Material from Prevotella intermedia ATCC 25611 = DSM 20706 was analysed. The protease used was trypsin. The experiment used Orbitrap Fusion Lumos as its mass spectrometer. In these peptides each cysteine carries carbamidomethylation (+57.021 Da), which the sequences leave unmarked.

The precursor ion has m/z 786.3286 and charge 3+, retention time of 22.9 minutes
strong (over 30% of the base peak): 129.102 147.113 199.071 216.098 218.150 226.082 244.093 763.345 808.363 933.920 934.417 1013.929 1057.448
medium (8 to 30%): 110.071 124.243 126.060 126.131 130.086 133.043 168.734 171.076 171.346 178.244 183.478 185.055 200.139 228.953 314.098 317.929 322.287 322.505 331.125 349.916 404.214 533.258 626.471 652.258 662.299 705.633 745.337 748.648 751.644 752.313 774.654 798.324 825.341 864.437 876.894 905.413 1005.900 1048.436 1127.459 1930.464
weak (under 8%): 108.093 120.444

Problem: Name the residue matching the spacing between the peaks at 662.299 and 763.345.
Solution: The separation is 101.046, consistent with threonine (T) at residue mass 101.048.

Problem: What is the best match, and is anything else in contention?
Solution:
#1 NESCGGHFREEYQTEEGEAK - 0.99

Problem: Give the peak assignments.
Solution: 110.071 imm. H, 129.102 y1-H2O, 130.086 y1-NH3, 133.043 imm. C(cam), 147.113 y1, 200.139 y2-H2O, 216.098 a2, 218.150 y2, 226.082 b2-H2O, 244.093 b2, 314.098 b3-NH3, 331.125 b3, 404.214 y4, 533.258 y5, 652.258 b11^2, 662.299 y6, 745.337 y7-H2O, 763.345 y7, 808.363 y13^2, 876.894 y14^2, 905.413 y15^2, 933.920 y16^2, 934.417 y16^2 M+1, 1005.900 b17^2, 1013.929 y17^2, 1048.436 y18-H2O^2, 1057.448 y18^2

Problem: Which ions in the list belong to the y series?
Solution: y1, y2, y4, y5, y6, y7, y13, y14, y15, y16, y17 and y18.